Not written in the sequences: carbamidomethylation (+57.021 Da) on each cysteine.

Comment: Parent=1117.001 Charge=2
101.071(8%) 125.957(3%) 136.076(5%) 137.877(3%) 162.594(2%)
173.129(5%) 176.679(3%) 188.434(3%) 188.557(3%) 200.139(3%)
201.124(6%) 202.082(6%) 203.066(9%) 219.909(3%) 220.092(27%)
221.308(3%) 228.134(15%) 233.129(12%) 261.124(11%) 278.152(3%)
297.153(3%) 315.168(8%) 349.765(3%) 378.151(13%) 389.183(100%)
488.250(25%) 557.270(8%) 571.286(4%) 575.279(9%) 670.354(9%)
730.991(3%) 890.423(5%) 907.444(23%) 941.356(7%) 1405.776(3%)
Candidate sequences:
#1 LQM[+15.9949]VMVHEEVSEPM[+15.9949]EQER (30%)
#2 LQM[+15.9949]VM[+15.9949]VHEEVSEPMEQER (5%)
Observed mass: 2231.987 Da
Fragment annotation for the first candidate: 389.183 is b3, 488.250 is b4, 378.151 is internal M[+15.9949]VM, 101.071 is Imm-Q

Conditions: Organism: Trypanosoma brucei. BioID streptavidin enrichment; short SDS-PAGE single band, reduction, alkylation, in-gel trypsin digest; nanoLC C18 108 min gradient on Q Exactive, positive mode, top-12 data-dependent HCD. Sample details: material: cells; time: bloodstream form. Proteolysis was carried out with trypsin. Acquisition was done on Q Exactive. The software merged each recognised isotope cluster into one peak at charge 1.